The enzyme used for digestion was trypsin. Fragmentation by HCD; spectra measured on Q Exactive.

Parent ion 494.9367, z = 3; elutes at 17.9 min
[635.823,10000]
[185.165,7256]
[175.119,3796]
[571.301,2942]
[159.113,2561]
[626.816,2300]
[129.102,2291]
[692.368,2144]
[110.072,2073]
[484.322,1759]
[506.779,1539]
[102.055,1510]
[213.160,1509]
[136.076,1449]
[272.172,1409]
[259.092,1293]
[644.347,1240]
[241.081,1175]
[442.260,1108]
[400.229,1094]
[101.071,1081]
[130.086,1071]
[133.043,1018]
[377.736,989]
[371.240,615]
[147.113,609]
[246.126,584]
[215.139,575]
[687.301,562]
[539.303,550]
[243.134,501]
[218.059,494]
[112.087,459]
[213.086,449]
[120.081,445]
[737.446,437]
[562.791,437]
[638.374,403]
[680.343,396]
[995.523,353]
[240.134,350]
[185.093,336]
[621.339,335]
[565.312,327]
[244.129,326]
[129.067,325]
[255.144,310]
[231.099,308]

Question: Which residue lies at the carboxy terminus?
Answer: Arginine (R).

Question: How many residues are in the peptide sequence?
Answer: It contains 12 residues.

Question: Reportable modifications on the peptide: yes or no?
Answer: None.

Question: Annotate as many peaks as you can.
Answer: 175.119 [y1], 400.229 [y3], 377.736 [y6++], 442.260 [y7++], 506.779 [y8++], 571.301 [y9++], 635.823 [y10++], 692.368 [y11++], 213.160 [b2], 539.303 [y4-NH3], 638.374 [y5-NH3], 737.446 [y6-NH3], 995.523 [y8-NH3], 562.791 [y9-NH3++], 626.816 [y10-H2O++], 185.165 [a2], 215.139 [int. IE-CO], 231.099 [int. EE-CO], 241.081 [int. EE-H2O], 243.134 [int. IE], 259.092 [int. EE], 101.071 [imm Q], 102.055 [imm E], 112.087 [imm R-NH3]

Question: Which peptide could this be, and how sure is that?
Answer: VIEEEEVVRPQR
Estimated confidence: 0.99

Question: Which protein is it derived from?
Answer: NFX1-type zinc finger-containing protein 1 (ZNFX1, Q9P2E3), residues 837 to 848.